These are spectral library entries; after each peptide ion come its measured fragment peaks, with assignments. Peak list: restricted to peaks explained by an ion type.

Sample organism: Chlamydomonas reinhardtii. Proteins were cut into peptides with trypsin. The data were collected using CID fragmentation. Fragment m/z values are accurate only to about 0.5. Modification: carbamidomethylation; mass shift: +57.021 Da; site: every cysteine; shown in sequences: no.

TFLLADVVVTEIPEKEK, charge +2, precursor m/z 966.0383
546.26/11 [b5]
630.33/96 [y5]
631.28/17 [y5 M+1]
643.31/12 [b6-H2O]
661.30/15 [b6]
742.43/16 [b7-H2O]
743.37/39 [y6]
744.50/11 [y6 M+1]
760.52/21 [b7]
785.55/22 [y14²⁺]
859.50/29 [b8]
872.60/27 [y7]
873.46/12 [y7 M+1]
956.99/11 [prec-H2O²⁺]
973.50/35 [y8]
974.62/15 [y8 M+1]
1041.69/11 [b10-H2O]
1072.60/100 [y9]
1073.60/39 [y9 M+1]
1170.59/18 [b11-H2O]
1171.69/99 [y10]
1172.67/38 [y10 M+1]
1188.71/12 [b11]
1270.78/39 [y11]
1271.80/12 [y11 M+1]
1301.72/18 [b12]
1302.65/11 [b12 M+1]
1385.77/49 [y12]
1386.81/22 [y12 M+1]
1456.82/46 [y13]
1457.89/23 [y13 M+1]
1569.97/15 [y14]
Confidence: confident, 99%

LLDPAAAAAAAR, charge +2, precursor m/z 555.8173
199.34/12 [a2]
227.30/17 [b2]
342.36/50 [b3]
385.50/35 [y9²⁺]
388.34/10 [y4]
442.92/69 [y10²⁺]
459.37/16 [y5]
499.45/11 [y11²⁺]
510.35/23 [b5]
512.28/8 [y6-H2O]
530.45/22 [y6]
546.56/42 [prec-H2O²⁺]
581.35/13 [b6]
601.40/15 [y7]
652.43/12 [b7]
769.40/100 [y9]
770.39/33 [y9 M+1]
884.45/90 [y10]
885.43/35 [y10 M+1]
Confidence: confident, 99%

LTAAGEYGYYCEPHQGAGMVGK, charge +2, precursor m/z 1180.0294
491.40/7 [y5]
619.38/16 [y7]
678.44/9 [a7]
730.41/12 [y8-NH3]
747.45/8 [y8]
884.51/7 [y9]
963.56/9 [y10-H2O]
981.61/100 [y10]
982.60/23 [y10 M+1]
1002.14/24 [y18²⁺]
1037.68/24 [y19²⁺]
1071.57/7 [b10-H2O]
1073.12/33 [y20²⁺]
1078.72/7 [b20²⁺]
1092.64/11 [y11-H2O]
1093.67/7 [y11-H2O M+1]
1110.62/19 [y11]
1111.62/7 [y11 M+1]
1123.78/10 [y21²⁺]
1253.63/7 [y12-NH3]
1270.62/47 [y12]
1271.60/14 [y12 M+1]
1360.59/14 [b12-H2O]
1378.62/17 [b12]
1433.65/68 [y13]
1434.66/31 [y13 M+1]
1596.74/29 [y14]
1597.76/9 [y14 M+1]
1612.75/21 [b14]
1613.75/11 [b14 M+1]
1653.74/73 [y15]
1654.74/31 [y15 M+1]
1740.79/22 [b15]
1741.73/12 [b15 M+1]
1816.82/31 [y16]
1817.81/20 [y16 M+1]
1868.82/14 [b17]
1869.88/8 [b17 M+1]
Confidence: confident, 99%

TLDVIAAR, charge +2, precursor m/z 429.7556
175.21/7 [y1]
187.23/25 [a2]
215.20/22 [b2]
229.20/4 [y2-NH3]
246.25/4 [y2]
317.27/13 [y3]
330.19/19 [b3]
401.21/16 [a4]
411.13/18 [b4-H2O]
524.33/4 [b5-H2O]
529.28/13 [y5]
530.40/5 [y5 M+1]
542.26/6 [b5]
543.27/3 [b5 M+1]
595.41/3 [b6-H2O]
613.38/3 [b6]
644.33/100 [y6]
645.31/32 [y6 M+1]
Confidence: confident, 98%

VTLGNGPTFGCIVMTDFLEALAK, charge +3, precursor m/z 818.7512
402.35/22 [y4]
531.38/34 [y5]
609.54/36 [b12²⁺]
619.50/25 [y11²⁺]
644.46/32 [y6]
658.87/50 [b13²⁺]
724.49/30 [b14²⁺]
784.55/32 [y14²⁺]
791.44/47 [y7]
792.39/23 [y7 M+1]
832.61/20 [b16²⁺]
887.50/24 [b9]
906.57/97 [y8]
907.54/32 [y8 M+1]
962.71/45 [b18²⁺]
1007.55/100 [y9]
1008.58/56 [y9 M+1]
1062.68/77 [b20²⁺]
1104.49/27 [b11]
1105.59/23 [b11 M+1]
1119.29/80 [b21²⁺]
1138.62/79 [y10]
1139.59/60 [y10 M+1]
1154.77/29 [b22²⁺]
1217.64/49 [b12]
1218.59/29 [b12 M+1]
1237.63/42 [y11]
1238.66/24 [y11 M+1]
1316.69/30 [b13]
1317.67/30 [b13 M+1]
Confidence: confident, 99%